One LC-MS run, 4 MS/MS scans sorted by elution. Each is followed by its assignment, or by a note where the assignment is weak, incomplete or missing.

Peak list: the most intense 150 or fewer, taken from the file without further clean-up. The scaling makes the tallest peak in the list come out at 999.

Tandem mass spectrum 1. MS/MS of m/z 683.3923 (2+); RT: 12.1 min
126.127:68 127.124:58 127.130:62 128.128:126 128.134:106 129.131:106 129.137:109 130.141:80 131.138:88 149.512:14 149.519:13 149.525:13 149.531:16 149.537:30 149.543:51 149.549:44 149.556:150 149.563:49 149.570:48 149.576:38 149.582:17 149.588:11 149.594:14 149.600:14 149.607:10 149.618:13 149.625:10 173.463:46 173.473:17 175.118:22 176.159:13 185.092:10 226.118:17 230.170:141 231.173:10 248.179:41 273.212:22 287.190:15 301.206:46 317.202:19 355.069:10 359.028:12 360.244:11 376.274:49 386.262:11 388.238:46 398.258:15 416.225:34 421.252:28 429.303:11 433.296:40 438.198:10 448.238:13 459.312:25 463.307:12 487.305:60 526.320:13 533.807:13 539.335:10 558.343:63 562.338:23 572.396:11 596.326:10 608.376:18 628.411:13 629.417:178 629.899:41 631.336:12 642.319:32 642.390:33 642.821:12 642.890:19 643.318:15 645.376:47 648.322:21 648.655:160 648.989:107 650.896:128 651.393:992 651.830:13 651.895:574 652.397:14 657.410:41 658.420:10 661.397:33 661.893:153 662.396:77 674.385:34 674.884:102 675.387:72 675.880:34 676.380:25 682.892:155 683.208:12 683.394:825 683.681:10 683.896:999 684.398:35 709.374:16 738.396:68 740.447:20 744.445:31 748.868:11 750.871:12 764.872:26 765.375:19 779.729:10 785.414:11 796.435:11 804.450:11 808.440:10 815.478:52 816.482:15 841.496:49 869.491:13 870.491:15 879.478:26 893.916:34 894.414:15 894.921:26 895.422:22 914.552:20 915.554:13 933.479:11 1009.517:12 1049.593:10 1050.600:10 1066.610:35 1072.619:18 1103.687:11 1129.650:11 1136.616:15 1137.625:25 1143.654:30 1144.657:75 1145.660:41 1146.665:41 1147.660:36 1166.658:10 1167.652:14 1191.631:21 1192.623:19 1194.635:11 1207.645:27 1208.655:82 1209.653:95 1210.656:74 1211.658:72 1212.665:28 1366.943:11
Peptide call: (+229.16)-SAVAVM(+15.99)EGK(+229.16)
Assignment confidence: highly likely, 90%
Ions assigned: 126.127 tag reporter; 127.124 tag reporter; 127.130 tag reporter; 128.128 tag reporter; 128.134 tag reporter; 129.131 tag reporter; 129.137 tag reporter; 130.141 tag reporter; 131.138 tag reporter; 230.170 tag ion; 231.173 tag ion isotope; 317.202 b1; 360.244 a2; 376.274 y1; 388.238 b2; 433.296 y2; 459.312 a3; 487.305 b3; 558.343 b4; 562.338 y3; 629.417 a5; 645.376 y4-64; 651.393 precursor-64^2; 651.895 precursor-64^2 isotope; 652.397 precursor-64^2 2nd isotope; 657.410 b5; 674.385 precursor-18^2; 674.884 precursor-17^2; 675.387 precursor-17^2 isotope; 683.394 precursor^2; 683.896 precursor^2 isotope; 684.398 precursor^2 2nd isotope; 709.374 y4; 740.447 b6-64; 744.445 y5-64; 804.450 b6; 808.440 y5; 815.478 y6-64; 816.482 y6-64 isotope; 869.491 b7-64; 879.478 y6; 914.552 y7-64; 915.554 y7-64 isotope

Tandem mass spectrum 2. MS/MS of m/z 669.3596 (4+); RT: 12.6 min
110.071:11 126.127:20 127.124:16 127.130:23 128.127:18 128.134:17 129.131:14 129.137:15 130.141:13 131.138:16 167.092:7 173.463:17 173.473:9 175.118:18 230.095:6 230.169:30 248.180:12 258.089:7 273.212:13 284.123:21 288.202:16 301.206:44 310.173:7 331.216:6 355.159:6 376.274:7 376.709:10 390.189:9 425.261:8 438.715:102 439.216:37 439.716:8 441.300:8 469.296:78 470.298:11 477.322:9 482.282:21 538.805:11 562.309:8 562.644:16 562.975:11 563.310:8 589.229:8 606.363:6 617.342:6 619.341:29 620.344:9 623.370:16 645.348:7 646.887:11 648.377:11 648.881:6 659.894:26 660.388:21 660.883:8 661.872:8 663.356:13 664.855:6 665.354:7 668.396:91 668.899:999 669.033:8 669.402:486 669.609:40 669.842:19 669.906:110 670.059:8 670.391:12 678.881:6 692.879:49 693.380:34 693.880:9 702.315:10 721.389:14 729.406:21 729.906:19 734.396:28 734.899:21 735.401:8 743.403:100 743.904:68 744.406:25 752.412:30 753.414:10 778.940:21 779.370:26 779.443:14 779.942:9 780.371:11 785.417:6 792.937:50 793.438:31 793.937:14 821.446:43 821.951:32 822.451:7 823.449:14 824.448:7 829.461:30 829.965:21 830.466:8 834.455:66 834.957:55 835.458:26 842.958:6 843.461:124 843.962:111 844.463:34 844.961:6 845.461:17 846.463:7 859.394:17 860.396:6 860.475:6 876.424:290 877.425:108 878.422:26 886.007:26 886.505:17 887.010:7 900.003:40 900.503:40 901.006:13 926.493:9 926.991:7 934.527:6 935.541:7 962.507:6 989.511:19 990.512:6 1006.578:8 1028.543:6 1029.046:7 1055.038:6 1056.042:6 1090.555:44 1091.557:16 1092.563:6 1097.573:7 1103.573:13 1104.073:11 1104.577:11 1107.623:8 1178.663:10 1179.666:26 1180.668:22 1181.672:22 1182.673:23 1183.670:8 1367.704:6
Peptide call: (+229.16)-APAPGEAPRPPNTVTIPC(+57.02)HH(+57.02)IR
Assignment confidence: about even, 50%
Alternative assignments: (+229.16)-APAPGEAPRPPNTVTIPC(+57.02)H(+57.02)HIR (less likely, 25%)
Ions assigned, taking the likeliest candidate: 110.071 immonium H; 126.127 tag reporter; 127.124 tag reporter; 127.130 tag reporter; 128.127 tag reporter; 128.134 tag reporter; 129.131 tag reporter; 129.137 tag reporter; 130.141 tag reporter; 131.138 tag reporter; 175.118 y1; 230.095 int PC(+57.02)-28; 230.169 tag ion; 258.089 int PC(+57.02); 273.212 a1; 284.123 int PGE; 288.202 y2; 301.206 b1; 310.173 y4^2; 355.159 int APGE; 390.189 y5^2; 438.715 y6^2; 439.216 y6^2 isotope; 439.716 y6^2 2nd isotope; 441.300 a3; 469.296 b3; 470.298 b3 isotope; 482.282 y3; 538.805 b9^2; 562.309 int PRPPN; 589.229 int PC(+57.02)HH(+57.02); 619.341 y4; 620.344 y4 isotope; 623.370 b5; 663.356 int PRPPNT; 664.855 precursor-18^4; 692.879 b12^2; 693.380 b12^2 isotope; 693.880 b12^2 2nd isotope; 702.315 int PC(+57.02)HH(+57.02)I; 734.396 b6-18; 735.401 b6-18 isotope; 743.403 b13^2; 743.904 b13^2 isotope; 744.406 b13^2 2nd isotope; 752.412 b6; 753.414 b6 isotope; 779.370 y5; 780.371 y5 isotope; 792.937 b14^2; 793.438 b14^2 isotope; 793.937 b14^2 2nd isotope; 823.449 b7; 824.448 b7 isotope; 834.455 b15-18^2; 834.957 b15-18^2 isotope; 835.458 b15-18^2 2nd isotope; 843.461 b15^2; 843.962 b15^2 isotope; 844.463 b15^2 2nd isotope; 844.961 b15^2 3rd isotope; 859.394 y6-17; 860.396 y6-17 isotope; 876.424 y6; 877.425 y6 isotope; 878.422 y6 2nd isotope; 900.003 b16^2; 900.503 b16^2 isotope; 901.006 b16^2 2nd isotope; 926.493 y15^2; 926.991 y15^2 isotope; 989.511 y7; 990.512 y7 isotope; 1028.543 b18^2; 1029.046 b18^2 isotope; 1055.038 y18^2; 1090.555 y8; 1091.557 y8 isotope; 1092.563 y8 2nd isotope; 1103.573 y19^2; 1104.073 y19^2 isotope; 1104.577 y19^2 2nd isotope

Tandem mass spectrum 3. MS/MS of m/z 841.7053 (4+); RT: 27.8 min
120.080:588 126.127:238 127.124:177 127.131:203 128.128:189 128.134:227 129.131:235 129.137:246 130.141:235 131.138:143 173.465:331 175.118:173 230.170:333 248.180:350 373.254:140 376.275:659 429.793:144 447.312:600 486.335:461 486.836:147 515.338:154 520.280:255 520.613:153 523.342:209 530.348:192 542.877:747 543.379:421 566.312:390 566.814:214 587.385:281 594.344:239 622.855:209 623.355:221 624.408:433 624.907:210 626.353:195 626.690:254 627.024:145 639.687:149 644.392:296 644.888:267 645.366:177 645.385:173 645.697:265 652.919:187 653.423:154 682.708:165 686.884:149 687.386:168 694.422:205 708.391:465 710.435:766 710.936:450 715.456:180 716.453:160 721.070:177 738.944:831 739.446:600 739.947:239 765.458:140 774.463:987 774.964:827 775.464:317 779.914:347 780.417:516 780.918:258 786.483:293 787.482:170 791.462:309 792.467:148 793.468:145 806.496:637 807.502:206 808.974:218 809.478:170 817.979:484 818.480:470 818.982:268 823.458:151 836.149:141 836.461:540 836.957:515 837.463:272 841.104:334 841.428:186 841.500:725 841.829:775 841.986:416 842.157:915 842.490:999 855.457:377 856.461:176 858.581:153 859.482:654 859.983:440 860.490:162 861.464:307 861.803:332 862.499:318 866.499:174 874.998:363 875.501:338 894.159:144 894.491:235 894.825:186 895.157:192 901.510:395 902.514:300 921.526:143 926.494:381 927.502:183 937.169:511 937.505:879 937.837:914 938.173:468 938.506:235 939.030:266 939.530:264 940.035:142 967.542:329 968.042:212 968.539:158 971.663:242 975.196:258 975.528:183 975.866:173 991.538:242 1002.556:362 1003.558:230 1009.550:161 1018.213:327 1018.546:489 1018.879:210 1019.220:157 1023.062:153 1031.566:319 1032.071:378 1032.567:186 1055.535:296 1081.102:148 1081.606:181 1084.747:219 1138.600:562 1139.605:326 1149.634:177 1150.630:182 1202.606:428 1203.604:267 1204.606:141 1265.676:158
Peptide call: (+229.16)-K(+229.16)ATVILYGDGASNQGQVFEAFNM(+15.99)AK(+229.16) selected as M+1
Assignment confidence: almost certain, 99%
Ions assigned: 120.080 immonium F; 126.127 tag reporter; 127.124 tag reporter; 127.131 tag reporter; 128.128 tag reporter; 128.134 tag reporter; 129.131 tag reporter; 129.137 tag reporter; 130.141 tag reporter; 131.138 tag reporter; 230.170 tag ion; 376.275 y1; 429.793 b4^2; 447.312 y2; 486.335 b5^2; 486.836 b5^2 isotope; 530.348 y3-64; 542.877 b6^2; 543.379 b6^2 isotope; 594.344 y3; 624.408 b7^2; 624.907 b7^2 isotope; 644.392 y4-64; 652.919 b8^2; 653.423 b8^2 isotope; 708.391 y4; 710.435 b9^2; 710.936 b9^2 isotope; 738.944 b10^2; 739.446 b10^2 isotope; 739.947 b10^2 2nd isotope; 765.458 b11-18^2; 774.463 b11^2; 774.964 b11^2 isotope; 775.464 b11^2 2nd isotope; 791.462 y5-64; 792.467 y5-64 isotope; 793.468 y5-64 2nd isotope; 808.974 b12-18^2; 809.478 b12-18^2 isotope; 817.979 b12^2; 818.480 b12^2 isotope; 818.982 b12^2 2nd isotope; 855.457 y5; 856.461 y5 isotope; 858.581 b4; 862.499 y6-64; 874.998 b13^2; 875.501 b13^2 isotope; 926.494 y6; 927.502 y6 isotope; 939.030 b14^2; 939.530 b14^2 isotope; 940.035 b14^2 2nd isotope; 967.542 b15^2; 968.042 b15^2 isotope; 968.539 b15^2 2nd isotope; 971.663 b5; 991.538 y7-64; 1023.062 b16-17^2; 1031.566 b16^2; 1032.071 b16^2 isotope; 1032.567 b16^2 2nd isotope; 1055.535 y7; 1081.102 b17^2; 1081.606 b17^2 isotope; 1084.747 b6; 1138.600 y8-64; 1139.605 y8-64 isotope; 1202.606 y8; 1203.604 y8 isotope; 1204.606 y8 2nd isotope

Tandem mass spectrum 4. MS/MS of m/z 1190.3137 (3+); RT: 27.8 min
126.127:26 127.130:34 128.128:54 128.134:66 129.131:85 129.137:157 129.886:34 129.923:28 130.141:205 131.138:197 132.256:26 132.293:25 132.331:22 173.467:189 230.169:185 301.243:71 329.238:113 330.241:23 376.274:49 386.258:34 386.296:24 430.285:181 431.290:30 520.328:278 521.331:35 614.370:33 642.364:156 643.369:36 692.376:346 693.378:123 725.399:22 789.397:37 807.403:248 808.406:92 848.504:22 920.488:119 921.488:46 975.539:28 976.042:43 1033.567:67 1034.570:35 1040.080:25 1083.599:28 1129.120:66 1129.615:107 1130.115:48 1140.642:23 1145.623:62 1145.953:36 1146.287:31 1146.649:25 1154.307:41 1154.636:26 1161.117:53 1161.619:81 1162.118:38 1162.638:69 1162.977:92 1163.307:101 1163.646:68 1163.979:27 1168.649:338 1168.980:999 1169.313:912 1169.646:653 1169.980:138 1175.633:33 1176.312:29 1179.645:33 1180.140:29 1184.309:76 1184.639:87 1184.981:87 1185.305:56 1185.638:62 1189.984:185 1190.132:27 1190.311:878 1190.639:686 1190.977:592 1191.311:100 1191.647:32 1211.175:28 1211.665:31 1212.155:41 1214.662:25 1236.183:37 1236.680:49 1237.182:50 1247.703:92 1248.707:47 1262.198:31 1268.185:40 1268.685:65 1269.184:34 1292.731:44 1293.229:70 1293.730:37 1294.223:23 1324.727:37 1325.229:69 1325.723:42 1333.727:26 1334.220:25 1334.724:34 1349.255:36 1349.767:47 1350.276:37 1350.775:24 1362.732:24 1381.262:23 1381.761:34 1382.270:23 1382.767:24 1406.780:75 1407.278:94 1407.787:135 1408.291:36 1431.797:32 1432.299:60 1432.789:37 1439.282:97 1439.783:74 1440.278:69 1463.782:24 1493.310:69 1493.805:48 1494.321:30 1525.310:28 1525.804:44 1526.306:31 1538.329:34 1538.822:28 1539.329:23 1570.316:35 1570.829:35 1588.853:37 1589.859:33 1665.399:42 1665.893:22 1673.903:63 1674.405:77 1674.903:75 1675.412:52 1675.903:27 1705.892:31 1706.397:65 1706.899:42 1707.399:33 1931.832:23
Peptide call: (+229.16)-VTPDM(+15.99)LGSTGSITITK(+229.16)EDTIILN(+0.98)GDGSK(+229.16) selected as M+1
Assignment confidence: highly likely, 90%
Ions assigned: 126.127 tag reporter; 127.130 tag reporter; 128.128 tag reporter; 128.134 tag reporter; 129.131 tag reporter; 129.137 tag reporter; 130.141 tag reporter; 131.138 tag reporter; 230.169 tag ion; 301.243 a1; 329.238 b1; 330.241 b1 isotope; 376.274 y1; 430.285 b2; 431.290 b2 isotope; 520.328 y3; 521.331 y3 isotope; 614.370 a4; 642.364 b4; 643.369 b4 isotope; 692.376 y5; 693.378 y5 isotope; 725.399 b5-64; 789.397 b5; 807.403 y6; 808.406 y6 isotope; 920.488 y7; 921.488 y7 isotope; 975.539 y14^2; 976.042 y14^2 isotope; 1033.567 y8; 1034.570 y8 isotope; 1129.615 y9-17; 1146.649 y9; 1161.117 b18^2; 1161.619 b18^2 isotope; 1162.118 b18^2 2nd isotope; 1168.649 precursor-64^3; 1168.980 precursor-64^3 isotope; 1169.313 precursor-64^3 2nd isotope; 1169.646 precursor-64^3 3rd isotope; 1184.309 precursor-17^3; 1184.639 precursor-17^3 isotope; 1184.981 precursor-17^3 2nd isotope; 1189.984 precursor^3; 1190.311 precursor^3 isotope; 1190.639 precursor^3 2nd isotope; 1190.977 precursor^3 3rd isotope; 1211.175 y19^2; 1247.703 y10; 1248.707 y10 isotope; 1268.185 b20^2; 1268.685 b20^2 isotope; 1269.184 b20^2 2nd isotope; 1324.727 b21^2; 1325.229 b21^2 isotope; 1325.723 b21^2 2nd isotope; 1333.727 y22^2; 1334.220 y22^2 isotope; 1334.724 y22^2 2nd isotope; 1362.732 y11; 1381.262 b22^2; 1381.761 b22^2 isotope; 1382.270 b22^2 2nd isotope; 1382.767 b22^2 3rd isotope; 1463.782 y24^2

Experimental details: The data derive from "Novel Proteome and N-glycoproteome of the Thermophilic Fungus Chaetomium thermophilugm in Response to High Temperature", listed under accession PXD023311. Material from Thermochaetoides thermophila was analysed. Sample conditions: strain: CGMCC 3.17990; material: mycelium; medium: CCM medium; time: 3 days growth; temperature: 30, 50 and 55 °C mixed in one TMT set; fraction: 17. Peptides were produced with trypsin as the protease. The mass spectrometer used was Q Exactive Plus, with HCD as the fragmentation method.